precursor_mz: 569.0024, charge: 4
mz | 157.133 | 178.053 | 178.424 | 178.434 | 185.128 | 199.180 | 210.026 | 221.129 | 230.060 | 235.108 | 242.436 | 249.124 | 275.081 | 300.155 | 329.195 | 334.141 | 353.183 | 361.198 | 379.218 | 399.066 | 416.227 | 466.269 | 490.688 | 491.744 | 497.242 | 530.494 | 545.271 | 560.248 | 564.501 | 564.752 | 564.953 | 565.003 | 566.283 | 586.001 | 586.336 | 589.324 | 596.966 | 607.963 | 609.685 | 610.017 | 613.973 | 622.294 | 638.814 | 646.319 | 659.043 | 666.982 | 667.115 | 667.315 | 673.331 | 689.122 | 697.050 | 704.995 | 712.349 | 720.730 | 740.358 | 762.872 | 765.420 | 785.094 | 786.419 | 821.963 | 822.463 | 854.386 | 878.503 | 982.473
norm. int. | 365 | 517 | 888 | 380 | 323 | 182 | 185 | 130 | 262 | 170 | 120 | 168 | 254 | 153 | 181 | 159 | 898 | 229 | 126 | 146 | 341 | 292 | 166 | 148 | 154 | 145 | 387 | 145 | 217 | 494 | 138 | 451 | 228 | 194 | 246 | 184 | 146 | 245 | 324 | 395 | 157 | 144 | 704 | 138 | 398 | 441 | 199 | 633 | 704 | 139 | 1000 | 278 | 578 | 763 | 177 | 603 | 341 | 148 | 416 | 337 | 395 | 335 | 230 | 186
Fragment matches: 275.081 -> b2; 361.198 -> y2; 490.688 -> b8-NH3++; 491.744 -> y7++; 564.501 -> p-H2O++++; 564.752 -> p-NH3++++; 565.003 -> p-NH3++++ isotope; 638.814 -> y9++; 666.982 -> y15+++; 667.315 -> y15+++ isotope; 704.995 -> y16+++; 712.349 -> y10++; 762.872 -> y11++; 854.386 -> y6; 982.473 -> y7
Top candidate: C[+57.0215]NC[+57.0215]EGKTFFFKDSQYWR (0.99)
PTMs: carbamidomethylation on C1 and carbamidomethylation on C3
Monoisotopic mass: 2271.9830 Da
Explained intensity: 28%
Taxon: Homo sapiens
Residues whose order the peaks leave open: C3-K6, D12-Y15, W16-R17

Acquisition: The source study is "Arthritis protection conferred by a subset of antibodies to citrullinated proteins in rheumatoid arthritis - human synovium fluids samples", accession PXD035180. The biological source of the sample is Homo sapiens. Sample details: material: synovial fluid, immunoprecipitated; clinical group: rheumatoid arthritis. The sample was digested using trypsin. The mass spectrometer used was Orbitrap Fusion Lumos, with HCD as the fragmentation method.